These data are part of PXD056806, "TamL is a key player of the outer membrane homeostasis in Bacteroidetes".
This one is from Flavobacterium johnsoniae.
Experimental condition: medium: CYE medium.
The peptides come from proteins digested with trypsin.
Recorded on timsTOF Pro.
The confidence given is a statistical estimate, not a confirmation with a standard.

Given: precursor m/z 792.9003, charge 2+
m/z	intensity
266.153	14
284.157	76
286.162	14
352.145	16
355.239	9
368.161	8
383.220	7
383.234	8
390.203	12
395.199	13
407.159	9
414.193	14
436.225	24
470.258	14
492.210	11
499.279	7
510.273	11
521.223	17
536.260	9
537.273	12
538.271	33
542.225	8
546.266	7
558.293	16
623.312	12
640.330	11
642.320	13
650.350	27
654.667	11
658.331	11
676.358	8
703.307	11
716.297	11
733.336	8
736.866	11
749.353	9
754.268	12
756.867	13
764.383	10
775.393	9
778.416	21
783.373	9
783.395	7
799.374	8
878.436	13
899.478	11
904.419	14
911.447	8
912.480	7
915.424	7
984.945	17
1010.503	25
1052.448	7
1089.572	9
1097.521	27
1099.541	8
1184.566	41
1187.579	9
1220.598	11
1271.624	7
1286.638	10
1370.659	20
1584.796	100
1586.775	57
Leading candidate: ITSVSSTMQITSAMK, probability 99%
Mods: none
Formula: C65H117N17O24S2
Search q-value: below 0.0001
Source protein: ATP synthase gamma chain (atpG, A5FL19)
Precursor neutral mass: 1583.786 Da
Order not fixed by the main ion series: I1-T2, S12-K15
Labelled peaks: 436.225 y4 | 537.273 y5 | 650.350 y6 | 778.416 y7 | 1010.503 y9 | 1097.521 y10 | 1184.566 y11 | 642.320 y12²⁺ | 1370.659 y13 | 676.358 b7 | 284.157 b3-H2O | 383.234 b4-H2O | 470.258 b5-H2O | 658.331 b7-H2O | 1584.796 parent | 407.159 internal-SSTM